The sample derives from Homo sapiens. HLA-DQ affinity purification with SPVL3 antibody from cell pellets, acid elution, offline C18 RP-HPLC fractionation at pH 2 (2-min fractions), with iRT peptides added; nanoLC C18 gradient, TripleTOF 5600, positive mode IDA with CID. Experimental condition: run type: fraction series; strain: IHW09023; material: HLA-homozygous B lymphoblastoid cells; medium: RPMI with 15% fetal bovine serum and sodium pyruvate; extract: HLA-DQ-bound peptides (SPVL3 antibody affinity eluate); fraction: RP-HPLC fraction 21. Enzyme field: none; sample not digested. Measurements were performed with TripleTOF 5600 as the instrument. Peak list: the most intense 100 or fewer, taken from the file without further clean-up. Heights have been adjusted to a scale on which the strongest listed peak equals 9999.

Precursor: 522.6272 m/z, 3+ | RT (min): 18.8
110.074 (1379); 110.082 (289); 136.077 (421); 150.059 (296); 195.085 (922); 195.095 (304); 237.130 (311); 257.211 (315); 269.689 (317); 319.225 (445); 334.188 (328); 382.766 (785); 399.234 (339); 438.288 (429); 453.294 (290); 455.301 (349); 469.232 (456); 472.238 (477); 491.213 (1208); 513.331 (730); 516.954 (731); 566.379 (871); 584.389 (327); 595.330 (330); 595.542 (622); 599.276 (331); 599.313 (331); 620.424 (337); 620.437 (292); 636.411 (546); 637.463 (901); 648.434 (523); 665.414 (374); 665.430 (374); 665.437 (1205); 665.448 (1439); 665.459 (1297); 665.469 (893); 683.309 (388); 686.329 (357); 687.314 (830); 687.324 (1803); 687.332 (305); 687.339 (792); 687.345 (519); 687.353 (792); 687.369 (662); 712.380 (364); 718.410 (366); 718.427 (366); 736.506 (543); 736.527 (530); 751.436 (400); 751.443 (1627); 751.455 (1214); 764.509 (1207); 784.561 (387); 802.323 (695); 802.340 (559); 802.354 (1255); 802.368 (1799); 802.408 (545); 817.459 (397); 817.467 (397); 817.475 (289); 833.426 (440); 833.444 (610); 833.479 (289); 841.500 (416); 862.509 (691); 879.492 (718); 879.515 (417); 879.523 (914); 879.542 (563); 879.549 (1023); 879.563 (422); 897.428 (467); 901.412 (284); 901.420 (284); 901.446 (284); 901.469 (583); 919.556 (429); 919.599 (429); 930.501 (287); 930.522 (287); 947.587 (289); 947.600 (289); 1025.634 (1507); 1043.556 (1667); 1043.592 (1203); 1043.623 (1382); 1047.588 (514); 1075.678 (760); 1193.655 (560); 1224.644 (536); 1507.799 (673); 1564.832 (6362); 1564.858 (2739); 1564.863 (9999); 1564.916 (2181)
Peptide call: KPRAIVVDPVHGFM
Assignment confidence: near certain
Molecular formula: C72H116N20O17S
Precursor mass error: +3.2 ppm
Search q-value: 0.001
Source protein: Low-density lipoprotein receptor (LDLR, P01130)
Taxon: Homo sapiens
Neutral mass: 1564.860 Da
Stretches of unproven order: K1-A4, P9-V10, H11-F13
Assignments: imm H = 110.074; y(1)+ = 150.059; b(7)++ = 382.766; b(4)+ = 453.294; y(4)+ = 491.213; prec-NH3+++ = 516.954; b(5)+ = 566.379; b(6)+ = 665.448; y(6)+ = 687.324; b(7)+ = 764.509; y(7)+ = 802.354; b(8)-NH3+ = 862.509; b(8)+ = 879.542; y(8)+ = 901.420; b(10)+ = 1075.678